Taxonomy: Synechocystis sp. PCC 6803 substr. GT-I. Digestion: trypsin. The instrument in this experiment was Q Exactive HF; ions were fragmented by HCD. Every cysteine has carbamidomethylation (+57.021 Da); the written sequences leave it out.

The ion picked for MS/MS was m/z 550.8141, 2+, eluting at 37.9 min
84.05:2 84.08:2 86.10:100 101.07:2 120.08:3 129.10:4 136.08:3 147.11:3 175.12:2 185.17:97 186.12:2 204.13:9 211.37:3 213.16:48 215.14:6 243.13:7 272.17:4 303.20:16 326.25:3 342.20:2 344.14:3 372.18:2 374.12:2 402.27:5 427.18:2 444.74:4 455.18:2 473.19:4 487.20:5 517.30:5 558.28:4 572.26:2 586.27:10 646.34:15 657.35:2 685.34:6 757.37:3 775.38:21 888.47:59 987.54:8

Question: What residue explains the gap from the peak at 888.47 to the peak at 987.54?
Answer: Difference 99.07, in line with valine (V) (residue mass 99.07).

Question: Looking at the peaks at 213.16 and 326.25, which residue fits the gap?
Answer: The match is leucine or isoleucine (L/I): gap 113.09, residue mass 113.08.

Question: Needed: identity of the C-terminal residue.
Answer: The residue is lysine (K).

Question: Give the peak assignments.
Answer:
y1 +K 147.11
y2 +G 204.13
y3 +V 303.20
y4 +V 402.27
y5 +D 517.30
y6 +E 646.34
y7 +E 775.38
y8 +L 888.47
y8 2+ 444.74
y9 +V 987.54
b2 +IV 213.16
b3 +L 326.25
y1-H2O 129.10
y2-H2O 186.12
y7-H2O 757.37
a2 185.17
int LE-CO 215.14
int LE 243.13
int VLE 342.20
int EDV 344.14
int LEE 372.18
int EED 374.12
int EEDV 473.19
int LEED 487.20
Imm-E-H2O 84.05
Imm-K-NH3 84.08
Imm-L/I 86.10

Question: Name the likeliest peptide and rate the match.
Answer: IVLEEDVVGK (99%)

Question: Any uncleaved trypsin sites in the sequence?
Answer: Missed sites: 0.

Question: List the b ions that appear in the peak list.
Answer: b2 and b3.